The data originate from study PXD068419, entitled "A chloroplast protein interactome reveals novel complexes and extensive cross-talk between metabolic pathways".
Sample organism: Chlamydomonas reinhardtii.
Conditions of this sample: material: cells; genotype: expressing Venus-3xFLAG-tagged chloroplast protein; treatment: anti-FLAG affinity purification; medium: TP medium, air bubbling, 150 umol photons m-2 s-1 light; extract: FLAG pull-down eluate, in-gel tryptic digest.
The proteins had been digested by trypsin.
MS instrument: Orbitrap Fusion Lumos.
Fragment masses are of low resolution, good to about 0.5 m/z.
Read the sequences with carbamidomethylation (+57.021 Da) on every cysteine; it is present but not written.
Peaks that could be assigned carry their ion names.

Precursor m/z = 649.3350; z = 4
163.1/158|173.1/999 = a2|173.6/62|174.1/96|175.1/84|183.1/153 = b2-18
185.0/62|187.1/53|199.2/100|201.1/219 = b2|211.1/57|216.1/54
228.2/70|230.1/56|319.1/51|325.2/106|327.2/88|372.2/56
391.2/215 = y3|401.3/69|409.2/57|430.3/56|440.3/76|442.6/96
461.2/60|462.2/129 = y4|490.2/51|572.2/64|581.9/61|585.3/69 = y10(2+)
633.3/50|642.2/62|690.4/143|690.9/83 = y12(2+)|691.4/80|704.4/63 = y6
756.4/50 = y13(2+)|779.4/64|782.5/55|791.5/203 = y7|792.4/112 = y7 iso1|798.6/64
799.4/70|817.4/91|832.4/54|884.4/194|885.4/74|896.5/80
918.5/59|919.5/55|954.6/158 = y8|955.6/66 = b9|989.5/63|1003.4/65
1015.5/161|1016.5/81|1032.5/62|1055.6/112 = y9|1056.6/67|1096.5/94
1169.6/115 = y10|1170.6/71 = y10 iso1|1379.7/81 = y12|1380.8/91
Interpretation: TVPTKLEEGEMPLNTYSNKAPFK
Estimated probability: 0.99
Not ruled out: none found
Formula: C116H184N28O37S
Precursor mass error: +0.4 ppm
Bond coverage: 11 of 22
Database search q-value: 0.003
Measured neutral mass: 2593.311 Da
Residues the ladder does not order: T1-V2, P3-G9, P12-L13, N18-K19, P21-K23